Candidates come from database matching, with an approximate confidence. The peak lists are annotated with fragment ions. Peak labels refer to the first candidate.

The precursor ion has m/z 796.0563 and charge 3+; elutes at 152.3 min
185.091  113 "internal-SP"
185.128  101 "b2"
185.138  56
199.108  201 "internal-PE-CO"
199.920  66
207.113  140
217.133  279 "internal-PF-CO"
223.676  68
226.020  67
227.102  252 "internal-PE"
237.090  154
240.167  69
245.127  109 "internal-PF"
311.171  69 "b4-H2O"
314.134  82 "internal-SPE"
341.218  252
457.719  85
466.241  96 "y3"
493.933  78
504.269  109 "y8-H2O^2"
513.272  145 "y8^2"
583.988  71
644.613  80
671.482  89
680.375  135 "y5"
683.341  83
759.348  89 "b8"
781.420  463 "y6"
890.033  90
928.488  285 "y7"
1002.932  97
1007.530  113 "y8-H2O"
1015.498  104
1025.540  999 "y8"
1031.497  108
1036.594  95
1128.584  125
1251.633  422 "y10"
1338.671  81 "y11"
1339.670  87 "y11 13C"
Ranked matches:
- ALGSVDTDAAFSPEPFTTLYQR | 90%
Molecular formula: C107H160N26O36
Monoisotopic mass: 2385.1489 Da
Precursor error: -0.7 ppm
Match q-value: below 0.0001
Protein match: Maltokinase (treS, Q8KAR7)
Residues whose order the peaks leave open: A1-L2, G3-D8, A9-F11, P13-E14, T18-L19, Y20-R22

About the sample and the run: The material is from Chlorobaculum tepidum TLS. Experimental condition: material: whole cell lysate; time: 40 hours post incubation. The protease here was trypsin. Method used for fragmentation: HCD.